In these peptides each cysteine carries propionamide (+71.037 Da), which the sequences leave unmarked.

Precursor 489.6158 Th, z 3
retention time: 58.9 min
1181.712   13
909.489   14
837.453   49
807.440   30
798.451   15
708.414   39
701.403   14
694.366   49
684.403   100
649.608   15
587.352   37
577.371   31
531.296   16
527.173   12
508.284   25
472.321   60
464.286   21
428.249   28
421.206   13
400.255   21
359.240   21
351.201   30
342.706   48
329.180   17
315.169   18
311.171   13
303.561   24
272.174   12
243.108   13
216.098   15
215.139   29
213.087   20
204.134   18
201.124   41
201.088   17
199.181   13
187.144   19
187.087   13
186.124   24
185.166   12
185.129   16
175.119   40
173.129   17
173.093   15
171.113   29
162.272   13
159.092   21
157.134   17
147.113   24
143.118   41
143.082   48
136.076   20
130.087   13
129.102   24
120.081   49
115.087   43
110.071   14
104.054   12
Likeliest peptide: ITNVLQNPDLALR (confident, 99%)
Molecular formula: C64H111N19O20 | Calculated monoisotopic mass: 1465.8253 Da | Precursor mass error: +0.2 ppm | Explained intensity: 31% | Backbone bonds with an ion: 9 of 12 | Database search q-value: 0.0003 | Protein: Clathrin heavy chain 1 (CLTC, P49951) | Protein positions: 338-350 | Taxon: Bos taurus | Neutral mass: 1465.826 Da | Peptide ends: one end was not made by the enzyme | Order not shown by the fragments: I1-T2, L5-Q6, A11-L12
Explained peaks:
- y1, 175.119
- a2, 187.144
- b2, 215.139
- b3-H2O, 311.171
- b3, 329.180
- y6^2+, 342.706
- y3, 359.240
- a4, 400.255
- b4, 428.249
- y4, 472.321
- y5, 587.352
- y6, 684.403
- y7, 798.451
- y8-NH3, 909.489

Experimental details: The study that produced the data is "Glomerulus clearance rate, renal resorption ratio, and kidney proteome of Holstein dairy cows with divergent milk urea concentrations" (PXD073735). Species: Bos taurus. The sample: strain: German Holstein; material: kidney cortex and medulla; medium: total mixed ration, 15% crude protein. Protease for the digest: trypsin. Instrument used: Q Exactive HF.